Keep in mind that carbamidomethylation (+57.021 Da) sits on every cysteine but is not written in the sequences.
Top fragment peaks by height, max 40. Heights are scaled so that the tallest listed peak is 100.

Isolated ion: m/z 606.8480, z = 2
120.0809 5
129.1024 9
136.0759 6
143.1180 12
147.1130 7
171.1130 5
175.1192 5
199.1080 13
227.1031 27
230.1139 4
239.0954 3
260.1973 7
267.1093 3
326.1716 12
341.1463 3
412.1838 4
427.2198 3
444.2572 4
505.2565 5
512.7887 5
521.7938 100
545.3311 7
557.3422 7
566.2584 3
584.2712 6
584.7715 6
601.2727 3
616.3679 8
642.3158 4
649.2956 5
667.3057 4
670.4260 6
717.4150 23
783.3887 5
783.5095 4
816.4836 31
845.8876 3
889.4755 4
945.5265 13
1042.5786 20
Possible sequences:
1) AVPEVTAGVELK, 99%
Formula: C54H93N13O18
Precursor error: +4.4 ppm
Matched intensity: 76%
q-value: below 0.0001
From protein: A kinase anchor protein 12 (Akap12, A0A8C2MXL0)
Location: 1102-1113
Species: Cricetulus griseus
Residues whose order the peaks leave open: A1-V2, G8-E10
Labelled peaks: {"147.1130": "y1", "260.1973": "y2", "545.3311": "y5", "616.3679": "y6", "717.4150": "y7", "816.4836": "y8", "945.5265": "y9", "1042.5786": "y10", "521.7938": "y10^2", "171.1130": "b2", "129.1024": "y1-H2O", "512.7887": "y10-H2O^2", "143.1180": "a2", "199.1080": "int. PE-CO", "227.1031": "int. PE", "230.1139": "int. TAG", "326.1716": "int. VPE", "427.2198": "int. PEVT"}

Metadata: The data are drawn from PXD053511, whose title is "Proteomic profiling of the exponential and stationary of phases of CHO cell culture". Organism: Cricetulus griseus. Recorded for this sample: strain: CHO-K1GS (non-antibody producing); material: cell pellet; medium: CD FortiCHO with 4 mM L-glutamine; treatment: cycloheximide before harvest; dose: 100 µg/ml for 5 min; time: 96 h (exponential phase). Enzymatic digestion was performed using trypsin. The measurements used Orbitrap Eclipse as the mass spectrometer and HCD for fragmentation.